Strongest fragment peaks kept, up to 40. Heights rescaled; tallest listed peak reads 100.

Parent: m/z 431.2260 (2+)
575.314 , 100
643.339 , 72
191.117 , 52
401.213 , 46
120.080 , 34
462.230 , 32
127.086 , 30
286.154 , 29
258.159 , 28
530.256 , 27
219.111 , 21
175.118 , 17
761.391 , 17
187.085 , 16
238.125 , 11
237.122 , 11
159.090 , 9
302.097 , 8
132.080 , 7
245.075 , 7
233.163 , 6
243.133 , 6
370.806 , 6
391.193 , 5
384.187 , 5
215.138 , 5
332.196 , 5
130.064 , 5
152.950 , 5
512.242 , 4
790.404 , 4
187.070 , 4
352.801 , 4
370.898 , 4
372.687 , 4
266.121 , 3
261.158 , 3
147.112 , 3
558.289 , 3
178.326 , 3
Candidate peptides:
* AFLEPER (99%)
Calculated mass: 860.4392 Da; Precursor mass error: -2.1 ppm; Bond coverage: 6 of 6; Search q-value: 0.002; Order not fixed by the main ion series: none
Fragment annotation:
643.339 y5
191.117 a2
401.213 y3
120.080 immonium F
530.256 y4
219.111 b2
175.118 y1
233.163 internal FL-CO
243.133 internal LE
384.187 y3-NH3
215.138 internal LE-CO
332.196 b3
512.242 y4-H2O
790.404 y6
261.158 internal FL
558.289 b5

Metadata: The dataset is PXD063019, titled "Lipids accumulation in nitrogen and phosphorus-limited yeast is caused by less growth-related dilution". The study's record names Yarrowia lipolytica and Rhodotorula toruloides. The sample: strain: IFO0880; material: cells; method: label-free data-dependent acquisition, Orbitrap Fusion Lumos. The digest was prepared with trypsin. The fragments were produced by HCD.